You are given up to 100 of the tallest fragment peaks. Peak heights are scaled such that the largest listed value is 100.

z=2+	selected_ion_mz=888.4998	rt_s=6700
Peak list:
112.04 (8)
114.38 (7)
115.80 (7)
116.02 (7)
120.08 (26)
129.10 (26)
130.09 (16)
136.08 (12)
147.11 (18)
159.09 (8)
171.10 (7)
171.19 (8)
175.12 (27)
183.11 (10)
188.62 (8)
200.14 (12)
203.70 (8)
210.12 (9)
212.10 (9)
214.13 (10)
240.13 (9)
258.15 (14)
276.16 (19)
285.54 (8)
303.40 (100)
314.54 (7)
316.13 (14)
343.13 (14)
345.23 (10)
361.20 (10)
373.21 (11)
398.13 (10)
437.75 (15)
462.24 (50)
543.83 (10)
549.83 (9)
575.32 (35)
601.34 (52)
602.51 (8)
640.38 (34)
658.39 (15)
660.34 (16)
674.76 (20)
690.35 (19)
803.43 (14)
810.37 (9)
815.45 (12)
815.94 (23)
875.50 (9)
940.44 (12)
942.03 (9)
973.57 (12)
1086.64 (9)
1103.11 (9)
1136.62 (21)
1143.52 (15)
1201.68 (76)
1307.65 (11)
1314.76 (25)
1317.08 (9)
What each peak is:
147.11,y1
276.16,y2
462.24,y3
575.32,y4
690.35,y5
803.43,y6
1136.62,y9
640.38,b6
437.75,b8^2
1086.64,b10
543.83,b10^2
1201.68,b11
601.34,b11^2
1314.76,b12
815.45,b14^2
129.10,y1-H2O
130.09,y1-NH3
258.15,y2-H2O
316.13,int WE
159.09,Imm-W
815.94,b14^2 isotope
Plausible peptides:
#1 RTPLATPHVLDIWEK, probability 99%
Mods: none | Calculated monoisotopic mass: 1774.9730 Da | Matched intensity: 50% | Residues whose order the peaks leave open: R1-T6, P7-H8

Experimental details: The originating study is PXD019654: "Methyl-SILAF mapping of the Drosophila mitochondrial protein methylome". The sample material stems from Drosophila melanogaster. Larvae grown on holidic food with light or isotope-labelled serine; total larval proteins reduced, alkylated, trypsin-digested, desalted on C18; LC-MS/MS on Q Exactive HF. Proteins were proteolysed with trypsin. The fragmentation method was HCD.